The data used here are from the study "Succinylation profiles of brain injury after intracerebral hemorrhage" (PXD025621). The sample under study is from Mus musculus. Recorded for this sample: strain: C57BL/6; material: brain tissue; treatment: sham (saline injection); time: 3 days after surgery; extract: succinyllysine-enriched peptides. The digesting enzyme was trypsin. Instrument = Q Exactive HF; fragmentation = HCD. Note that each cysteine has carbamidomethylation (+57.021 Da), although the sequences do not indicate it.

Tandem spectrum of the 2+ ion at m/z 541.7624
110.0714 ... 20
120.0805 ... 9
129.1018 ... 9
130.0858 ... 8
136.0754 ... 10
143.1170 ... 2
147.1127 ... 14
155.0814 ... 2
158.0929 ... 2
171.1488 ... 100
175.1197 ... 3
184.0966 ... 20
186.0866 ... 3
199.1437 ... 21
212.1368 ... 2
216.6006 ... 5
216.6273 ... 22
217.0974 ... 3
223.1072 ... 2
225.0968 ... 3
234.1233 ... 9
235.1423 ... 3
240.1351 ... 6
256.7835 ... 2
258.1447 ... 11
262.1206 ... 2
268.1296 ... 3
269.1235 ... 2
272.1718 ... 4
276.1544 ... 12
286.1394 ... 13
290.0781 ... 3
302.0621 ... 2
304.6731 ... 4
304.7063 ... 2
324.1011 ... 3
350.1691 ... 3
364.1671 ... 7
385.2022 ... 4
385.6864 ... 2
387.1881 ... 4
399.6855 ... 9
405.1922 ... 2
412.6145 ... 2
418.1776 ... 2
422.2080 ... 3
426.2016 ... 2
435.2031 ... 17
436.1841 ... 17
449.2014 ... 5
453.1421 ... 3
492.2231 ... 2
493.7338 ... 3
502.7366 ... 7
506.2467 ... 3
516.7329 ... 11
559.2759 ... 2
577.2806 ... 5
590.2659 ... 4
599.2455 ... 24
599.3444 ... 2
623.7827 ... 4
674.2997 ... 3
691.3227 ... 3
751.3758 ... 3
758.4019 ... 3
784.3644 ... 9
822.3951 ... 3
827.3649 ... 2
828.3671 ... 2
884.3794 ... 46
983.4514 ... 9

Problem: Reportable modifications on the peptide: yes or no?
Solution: Yes - succinylation on K4.

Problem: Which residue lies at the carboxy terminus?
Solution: K, lysine.

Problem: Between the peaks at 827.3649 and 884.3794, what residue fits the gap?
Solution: Here the gap is 57.0145, a match for glycine (G) with its residue mass of 57.0215.

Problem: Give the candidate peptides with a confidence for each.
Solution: VVGK[Succinyl]YCEK
Est. probability: 0.99

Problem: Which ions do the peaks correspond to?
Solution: 129.1018: y1-H2O, 130.0858: y1-NH3, 136.0754: imm Y, 147.1127: y1, 171.1488: a2, 199.1437: b2, 258.1447: y2-H2O, 276.1544: y2, 286.1394: GK[Succinyl] internal, 290.0781: CE internal, 324.1011: YC internal, 418.1776: y3-H2O, 436.1841: y3, 449.2014: GK[Succinyl]Y internal, 453.1421: YCE internal, 492.2231: y7^2, 599.2455: y4, 827.3649: y5, 828.3671: y5+i, 884.3794: y6, 983.4514: y7

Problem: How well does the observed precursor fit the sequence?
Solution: Calculation gives m/z 541.7630, hence an error of -1.1 ppm.

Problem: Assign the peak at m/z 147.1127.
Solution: m/z 147.1127 is labelled y1, which refers to the last residue (K), charge 1+.

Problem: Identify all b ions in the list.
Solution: b2.

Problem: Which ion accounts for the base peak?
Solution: m/z 171.1488, ion a2, the first 2 residues (VV), charge 1+, minus CO.